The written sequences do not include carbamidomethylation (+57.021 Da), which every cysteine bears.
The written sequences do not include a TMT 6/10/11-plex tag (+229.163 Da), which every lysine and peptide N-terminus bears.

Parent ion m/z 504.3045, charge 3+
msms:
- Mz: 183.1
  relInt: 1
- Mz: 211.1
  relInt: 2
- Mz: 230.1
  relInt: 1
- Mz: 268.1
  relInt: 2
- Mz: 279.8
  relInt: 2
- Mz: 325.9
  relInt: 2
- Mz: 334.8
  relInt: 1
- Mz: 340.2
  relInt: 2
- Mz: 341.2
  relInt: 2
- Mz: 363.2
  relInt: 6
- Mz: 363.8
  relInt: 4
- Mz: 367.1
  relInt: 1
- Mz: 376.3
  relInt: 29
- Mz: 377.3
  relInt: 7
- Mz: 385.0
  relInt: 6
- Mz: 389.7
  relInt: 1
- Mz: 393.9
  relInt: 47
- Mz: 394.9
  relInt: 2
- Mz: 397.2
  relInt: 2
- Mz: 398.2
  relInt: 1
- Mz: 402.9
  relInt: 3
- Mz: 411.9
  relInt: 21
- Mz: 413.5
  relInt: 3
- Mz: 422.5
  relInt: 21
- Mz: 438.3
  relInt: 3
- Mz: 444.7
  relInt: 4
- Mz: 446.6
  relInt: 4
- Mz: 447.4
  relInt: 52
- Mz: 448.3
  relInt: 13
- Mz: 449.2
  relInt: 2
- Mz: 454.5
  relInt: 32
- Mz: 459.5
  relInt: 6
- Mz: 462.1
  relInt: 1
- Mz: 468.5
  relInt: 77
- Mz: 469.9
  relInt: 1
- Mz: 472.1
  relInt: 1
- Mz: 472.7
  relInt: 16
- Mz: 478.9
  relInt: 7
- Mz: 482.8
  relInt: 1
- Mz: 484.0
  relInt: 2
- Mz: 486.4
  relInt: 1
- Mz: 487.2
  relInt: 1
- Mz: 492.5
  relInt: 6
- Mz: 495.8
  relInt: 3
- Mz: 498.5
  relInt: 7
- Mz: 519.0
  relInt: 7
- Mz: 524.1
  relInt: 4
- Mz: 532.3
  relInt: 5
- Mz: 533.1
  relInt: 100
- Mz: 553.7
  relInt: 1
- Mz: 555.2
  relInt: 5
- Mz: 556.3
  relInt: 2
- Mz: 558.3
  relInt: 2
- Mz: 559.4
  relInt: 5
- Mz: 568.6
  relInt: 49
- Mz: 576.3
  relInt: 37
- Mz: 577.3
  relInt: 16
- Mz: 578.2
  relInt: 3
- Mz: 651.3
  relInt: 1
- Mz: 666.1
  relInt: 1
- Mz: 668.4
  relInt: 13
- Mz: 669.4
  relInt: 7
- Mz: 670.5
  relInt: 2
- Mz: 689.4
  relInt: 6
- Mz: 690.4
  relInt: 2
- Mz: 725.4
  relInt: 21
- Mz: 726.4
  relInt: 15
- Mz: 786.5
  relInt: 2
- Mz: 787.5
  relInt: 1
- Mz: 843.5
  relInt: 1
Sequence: HTSLGPLEAK (99%)
Mass error: -0.3 ppm; Explained intensity: 75%; Source protein: Complement component C8 alpha chain (C8A, P07357); Measured neutral mass: 1509.892 Da
Assigned peaks: 363.2 is b5++ | 376.3 is y1+ | 377.3 is y1+ isotope | 393.9 is y5++ | 411.9 is b6++ | 422.5 is y6++ | 447.4 is y2+ | 448.3 is y2+ isotope | 468.5 is b7++ | 478.9 is y7++ | 533.1 is b8++ | 555.2 is b3+ | 556.3 is b3+ isotope | 558.3 is y3-H2O+ | 568.6 is b9++ | 576.3 is y3+ | 577.3 is y3+ isotope | 668.4 is b4+ | 669.4 is b4+ isotope | 689.4 is y4+ | 690.4 is y4+ isotope | 725.4 is b5+

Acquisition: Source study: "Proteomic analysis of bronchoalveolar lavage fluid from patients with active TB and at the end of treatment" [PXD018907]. Sample organism: Homo sapiens. Sample conditions: material: bronchoalveolar lavage fluid supernatant; mixed groups: active TB pretreatment and end of treatment in one TMT set; extract: albumin and IgG depleted, C18 StageTip fractionated peptides; fraction: fraction 5. The proteins underwent trypsin digestion. Precursors were fragmented using CID; instrument: Orbitrap Fusion Lumos. MS2 resolution: low (0.5 m/z tolerance).